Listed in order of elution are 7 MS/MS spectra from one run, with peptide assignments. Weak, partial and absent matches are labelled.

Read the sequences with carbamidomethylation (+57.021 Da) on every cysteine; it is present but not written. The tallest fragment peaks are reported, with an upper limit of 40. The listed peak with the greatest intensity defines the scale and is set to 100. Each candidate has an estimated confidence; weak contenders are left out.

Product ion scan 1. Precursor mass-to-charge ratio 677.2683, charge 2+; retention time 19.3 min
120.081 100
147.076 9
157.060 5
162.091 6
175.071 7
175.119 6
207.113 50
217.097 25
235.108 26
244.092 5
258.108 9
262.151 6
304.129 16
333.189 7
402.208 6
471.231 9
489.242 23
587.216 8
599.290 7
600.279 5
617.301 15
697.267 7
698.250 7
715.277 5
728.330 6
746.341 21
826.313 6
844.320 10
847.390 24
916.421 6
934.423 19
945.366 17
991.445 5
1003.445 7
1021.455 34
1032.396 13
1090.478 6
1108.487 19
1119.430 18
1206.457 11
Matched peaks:
imm. F	120.08
int. SS-CO	147.08
int. SS-H2O	157.06
int. SS	175.07
y1	175.12
a2	207.11
b2-H2O	217.10
b2	235.11
int. EQ	258.11
y2	262.15
b3-H2O	304.13
y3	333.19
y4-H3PO4	402.21
y5-H3PO4	489.24
y5	587.22
y6-H3PO4	617.30
y6-H2O	697.27
y6-NH3	698.25
y6	715.28
y7-H3PO4	746.34
y7-H2O	826.31
y7	844.32
y8-H3PO4	847.39
y9-H3PO4	934.42
y8	945.37
y10-H3PO4	1021.46
y9	1032.40
y11-H3PO4	1108.49
y10	1119.43
y11	1206.46
Best candidate: FSSSTEQSS[Phospho]ASR
Estimated confidence: probable, 95%
Formula: C50H81N16O26P
Monoisotopic mass: 1352.5246 Da
Share of listed intensity explained: 90%
Backbone bonds with an ion: 10 of 11
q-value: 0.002
Stretches of unproven order: S8-S9

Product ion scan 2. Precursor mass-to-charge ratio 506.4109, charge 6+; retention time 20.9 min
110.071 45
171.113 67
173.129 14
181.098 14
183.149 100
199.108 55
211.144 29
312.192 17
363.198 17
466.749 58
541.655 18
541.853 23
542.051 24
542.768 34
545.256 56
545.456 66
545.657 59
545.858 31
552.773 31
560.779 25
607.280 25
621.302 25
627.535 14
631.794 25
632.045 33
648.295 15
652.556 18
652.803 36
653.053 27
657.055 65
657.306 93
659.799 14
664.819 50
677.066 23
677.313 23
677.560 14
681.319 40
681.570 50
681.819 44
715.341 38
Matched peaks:
imm. H	110.07
a2	171.11
b2-H2O	181.10
b2	199.11
b3	312.19
y3	363.20
y8^2+	466.75
y10^2+	552.77
y11^2+	621.30
y12^2+	664.82
y13^2+	715.34
Best candidate: TPLPTVNERDTENHTSHGDGRQEVTSR
Estimated confidence: probable, 90%
Formula: C122H197N43O48
Monoisotopic mass: 3032.4296 Da
Share of listed intensity explained: 29%
Backbone bonds with an ion: 8 of 26
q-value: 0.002
Species: Homo sapiens
Stretches of unproven order: T1-P2, P4-H14, G18-D19, G20-V24, T25-R27

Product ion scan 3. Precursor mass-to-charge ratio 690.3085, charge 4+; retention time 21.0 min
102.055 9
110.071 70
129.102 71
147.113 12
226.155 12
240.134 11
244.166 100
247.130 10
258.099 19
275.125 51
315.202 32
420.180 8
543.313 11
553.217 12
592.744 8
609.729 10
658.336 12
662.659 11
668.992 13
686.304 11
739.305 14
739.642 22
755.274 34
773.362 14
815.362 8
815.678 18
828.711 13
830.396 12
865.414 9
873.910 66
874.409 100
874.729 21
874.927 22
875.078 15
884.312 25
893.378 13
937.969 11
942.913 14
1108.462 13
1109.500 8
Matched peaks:
imm. E	102.06
imm. H	110.07
y1-H2O	129.10
y1	147.11
y2-H2O	226.16
y2	244.17
a2	247.13
b2	275.13
y3	315.20
b3-H2O	420.18
y5	543.31
b4	553.22
y6	658.34
b19^3+	739.31
b19^3+ 13C	739.64
b6	755.27
y7	773.36
y22^3+	828.71
y15^2+	830.40
y16^2+	873.91
y8	874.41
b7	884.31
b15^2+	893.38
y17^2+	937.97
b16^2+	942.91
b19^2+	1108.46
Best candidate: HHYDSDEKSETRENGVTDDLDAPK
Estimated confidence: confident, 99%
Formula: C113H172N34O47
Monoisotopic mass: 2757.2114 Da
Share of listed intensity explained: 81%
Backbone bonds with an ion: 14 of 23
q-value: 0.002
Species: Homo sapiens
Stretches of unproven order: Y3-D4, S5-D6, E10-G15, L20-D21

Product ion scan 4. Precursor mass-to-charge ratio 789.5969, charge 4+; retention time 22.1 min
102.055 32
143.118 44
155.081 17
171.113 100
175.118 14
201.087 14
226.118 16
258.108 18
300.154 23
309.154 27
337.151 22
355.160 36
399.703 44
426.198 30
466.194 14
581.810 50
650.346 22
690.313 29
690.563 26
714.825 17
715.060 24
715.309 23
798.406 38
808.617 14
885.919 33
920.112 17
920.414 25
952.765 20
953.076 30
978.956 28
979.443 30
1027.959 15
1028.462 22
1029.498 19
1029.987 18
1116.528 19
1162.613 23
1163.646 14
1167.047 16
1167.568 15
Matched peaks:
imm. E	102.06
a2	143.12
int. PG	155.08
b2	171.11
y1	175.12
int. AE	201.09
int. PGA	226.12
int. GAE	258.11
b3	300.15
int. AEPG	355.16
y6^2+	399.70
int. PGAEA	426.20
y10^2+	581.81
y11^2+	650.35
y6	798.41
y16-H3PO4^2+	885.92
y26^3+	920.41
y27^3+	952.77
y18-H3PO4^2+	978.96
y18^2+	1027.96
y18^2+ 13C	1028.46
y21-H3PO4^2+	1116.53
y10	1162.61
y22-H3PO4^2+	1167.05
Best candidate: VAEPGAEATSSTGEES[Phospho]GSEHPPAVPM[Oxidation]HNKR
Estimated confidence: possible, 55%
Could also be: VAEPGAEATSSTGEESGS[Phospho]EHPPAVPM[Oxidation]HNKR, unlikely, 30%; other, unlikely, 15%
These differ only in where the modification sits.
Species: Homo sapiens

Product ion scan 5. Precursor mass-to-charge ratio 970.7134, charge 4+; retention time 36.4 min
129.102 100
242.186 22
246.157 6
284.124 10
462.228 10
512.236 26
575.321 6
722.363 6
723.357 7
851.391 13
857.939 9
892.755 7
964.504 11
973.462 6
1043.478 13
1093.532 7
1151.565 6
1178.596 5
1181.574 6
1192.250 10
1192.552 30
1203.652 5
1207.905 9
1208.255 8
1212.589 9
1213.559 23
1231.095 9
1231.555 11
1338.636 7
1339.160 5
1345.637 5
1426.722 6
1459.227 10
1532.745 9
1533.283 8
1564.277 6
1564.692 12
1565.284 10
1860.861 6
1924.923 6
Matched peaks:
b2	242.19
y2	246.16
int. PGE	284.12
y4	462.23
int. PGEID	512.24
y5	575.32
y6	722.36
y7	851.39
b9	964.50
y9	1093.53
y32^3+	1213.56
y23^2+	1345.64
Best candidate: LKPGEIDPNPETKPARPDPIDM[Oxidation]DEDELEM[Oxidation]LSEAR
Estimated confidence: probable, 85%
Could also be: other, unlikely, 15%
Formula: C163H263N43O62S2
Monoisotopic mass: 3878.8190 Da
Share of listed intensity explained: 30%
Backbone bonds with an ion: 9 of 33
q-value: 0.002
Species: Homo sapiens
Stretches of unproven order: L1-K2, P3-N9, P10-E11, T12-D25, E26-L27, S31-E32, A33-R34

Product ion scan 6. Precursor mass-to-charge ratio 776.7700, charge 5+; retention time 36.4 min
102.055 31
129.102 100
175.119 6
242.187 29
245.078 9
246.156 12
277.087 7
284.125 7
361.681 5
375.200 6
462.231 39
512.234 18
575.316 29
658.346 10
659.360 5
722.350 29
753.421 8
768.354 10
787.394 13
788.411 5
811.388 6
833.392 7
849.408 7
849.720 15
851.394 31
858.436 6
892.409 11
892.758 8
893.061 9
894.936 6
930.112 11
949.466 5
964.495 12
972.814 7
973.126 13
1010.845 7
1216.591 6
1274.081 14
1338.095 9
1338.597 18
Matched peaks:
imm. E	102.06
y1	175.12
b2	242.19
y2	246.16
int. PGE	284.13
y6^2+	361.68
y3	375.20
y4	462.23
int. PGEID	512.23
y5	575.32
y6	722.35
b7	753.42
y7-CH4SO	787.39
y7	851.39
Best candidate: LKPGEIDPNPETKPARPDPIDM[Oxidation]DEDELEM[Oxidation]LSEAR
Estimated confidence: probable, 85%
Could also be: other, unlikely, 15%
Formula: C163H263N43O62S2
Monoisotopic mass: 3878.8190 Da
Share of listed intensity explained: 45%
Backbone bonds with an ion: 9 of 33
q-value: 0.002
Species: Homo sapiens
Stretches of unproven order: L1-K2, P3-D7, P8-L27

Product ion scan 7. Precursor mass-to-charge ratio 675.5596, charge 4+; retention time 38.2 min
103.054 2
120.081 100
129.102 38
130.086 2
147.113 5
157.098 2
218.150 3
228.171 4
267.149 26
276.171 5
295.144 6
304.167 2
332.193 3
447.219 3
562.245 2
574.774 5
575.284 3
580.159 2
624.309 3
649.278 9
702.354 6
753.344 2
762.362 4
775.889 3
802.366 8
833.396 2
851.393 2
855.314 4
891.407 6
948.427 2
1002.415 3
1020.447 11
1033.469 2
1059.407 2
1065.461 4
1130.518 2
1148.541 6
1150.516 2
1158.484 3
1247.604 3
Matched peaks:
imm. F	120.08
y1-H2O	129.10
y1-NH3	130.09
y1	147.11
int. GV	157.10
y2	218.15
int. VK	228.17
a2	267.15
int. FK	276.17
b2	295.14
int. FGV	304.17
y3	332.19
y4	447.22
y5	562.25
y10^2+	574.77
y11^2+	624.31
y6	649.28
y13^2+	702.35
y20^3+	753.34
y7	762.36
y14^2+	775.89
y21^3+	802.37
y15^2+	833.40
y22^3+	851.39
y8	891.41
y17^2+	948.43
y9	1020.45
y19-CH4SO^2+	1033.47
y19^2+	1065.46
y10	1148.54
y11	1247.60
Best candidate: FFFKSM[Oxidation]DDDFGVVKEEISDDNAK
Estimated confidence: confident, 99%
Formula: C120H175N27O42S
Monoisotopic mass: 2698.2109 Da
Share of listed intensity explained: 93%
Backbone bonds with an ion: 19 of 22
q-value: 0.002
Species: Homo sapiens
Stretches of unproven order: S5-M6, G11-V12

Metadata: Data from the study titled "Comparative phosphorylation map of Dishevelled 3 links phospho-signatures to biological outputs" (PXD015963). Source species: Homo sapiens. Experimental condition: strain: HEK293T; material: cells, anti-FLAG immunoprecipitate (DVL3 gel band); genotype: FLAG-DVL3 overexpression; treatment: control (empty vector pcDNA3); extract: TiO2 phosphopeptide enrichment. The digestion used trypsin. Mass spectrometer LTQ Orbitrap Elite, fragmentation HCD.